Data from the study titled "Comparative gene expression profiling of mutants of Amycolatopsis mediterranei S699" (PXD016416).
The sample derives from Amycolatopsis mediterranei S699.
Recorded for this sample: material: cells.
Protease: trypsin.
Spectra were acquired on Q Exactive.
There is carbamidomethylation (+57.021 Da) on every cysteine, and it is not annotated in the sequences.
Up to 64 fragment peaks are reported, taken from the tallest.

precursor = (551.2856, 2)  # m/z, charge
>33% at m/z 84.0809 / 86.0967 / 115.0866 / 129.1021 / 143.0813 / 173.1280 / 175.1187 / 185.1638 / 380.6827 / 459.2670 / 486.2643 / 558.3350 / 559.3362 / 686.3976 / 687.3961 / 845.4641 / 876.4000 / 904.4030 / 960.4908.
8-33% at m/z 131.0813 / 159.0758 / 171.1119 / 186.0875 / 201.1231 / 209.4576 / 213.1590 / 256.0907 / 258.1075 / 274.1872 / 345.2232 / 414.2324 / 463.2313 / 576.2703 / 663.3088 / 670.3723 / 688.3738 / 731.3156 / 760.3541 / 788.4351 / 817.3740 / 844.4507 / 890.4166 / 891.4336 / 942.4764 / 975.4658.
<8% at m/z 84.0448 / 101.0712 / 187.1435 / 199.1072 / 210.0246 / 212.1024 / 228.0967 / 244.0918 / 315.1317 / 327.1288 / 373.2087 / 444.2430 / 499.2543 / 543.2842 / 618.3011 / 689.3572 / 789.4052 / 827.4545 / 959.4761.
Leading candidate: AADGTQVNAVR
Confidence: 0.99
Other possibilities: none
Modified residues: none
Molecular formula: C44H76N16O17
Theoretical neutral mass: 1100.5574 Da
Intensity explained: 30%
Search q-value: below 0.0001
Protein: 5'-3' exonuclease (RAM_24810, A0A9R0UA96)
Location: 27-37
Order not fixed by the main ion series: none
Fragment ions:
175.1187  y1
274.1872  y2
345.2232  y3
459.2670  y4
558.3350  y5
686.3976  y6
844.4507  y8
959.4761  y9
143.0813  b2
258.1075  b3
315.1317  b4
115.0866  a2
244.0918  internal ADG
84.0448  Q-NH3 immonium
101.0712  Q immonium